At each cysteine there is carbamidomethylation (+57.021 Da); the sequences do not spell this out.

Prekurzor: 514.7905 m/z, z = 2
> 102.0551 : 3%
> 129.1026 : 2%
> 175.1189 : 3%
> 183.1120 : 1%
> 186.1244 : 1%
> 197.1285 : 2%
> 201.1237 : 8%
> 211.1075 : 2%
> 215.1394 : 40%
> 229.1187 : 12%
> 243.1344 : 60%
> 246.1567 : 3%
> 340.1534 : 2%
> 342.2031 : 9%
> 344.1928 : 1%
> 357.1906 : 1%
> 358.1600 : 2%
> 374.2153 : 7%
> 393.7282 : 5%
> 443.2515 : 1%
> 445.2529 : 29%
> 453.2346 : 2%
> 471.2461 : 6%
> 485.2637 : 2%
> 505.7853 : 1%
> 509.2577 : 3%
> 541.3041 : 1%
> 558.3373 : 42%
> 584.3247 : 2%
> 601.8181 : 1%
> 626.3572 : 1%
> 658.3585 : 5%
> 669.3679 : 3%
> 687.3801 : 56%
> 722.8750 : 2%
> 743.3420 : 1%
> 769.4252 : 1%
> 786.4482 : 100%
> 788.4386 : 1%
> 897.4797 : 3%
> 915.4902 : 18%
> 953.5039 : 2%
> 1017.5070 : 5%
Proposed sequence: LEVELAQAR - high
Mods: none; Elemental formula: C44H77N13O15; Mass error: +0.2 ppm; Explained intensity: 93%; Backbone bonds with an ion: 8 of 8; Protein: Cell wall synthesis protein Wag31 (FEAC_18950, A0A0D8FTG4); Position in protein: 46-54; Species: Ferrimicrobium acidiphilum; Precursor neutral mass: 1027.566 Da; Order not shown by the fragments: none
Ion assignments:
102.0551  E immonium
175.1189  y1
201.1237  internal EV-CO
211.1075  internal EV-H2O
215.1394  a2
229.1187  internal EV
243.1344  b2
246.1567  y2
340.1534  internal EVE-H2O
342.2031  b3
344.1928  y6++
357.1906  y3-NH3
358.1600  internal EVE
374.2153  y3
393.7282  y7++
443.2515  a4
445.2529  y4
453.2346  b4-H2O
471.2461  b4
505.7853  precursor-H2O++
558.3373  y5
584.3247  b5
669.3679  y6-H2O
687.3801  y6
769.4252  y7-NH3
786.4482  y7
897.4797  y8-H2O
915.4902  y8

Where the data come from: Taxon: Ferrimicrobium acidiphilum DSM 19497. Sample conditions: strain: DSM 19497; material: cells. The proteins were cleaved with trypsin. MS/MS on Orbitrap Fusion, fragmentation by HCD.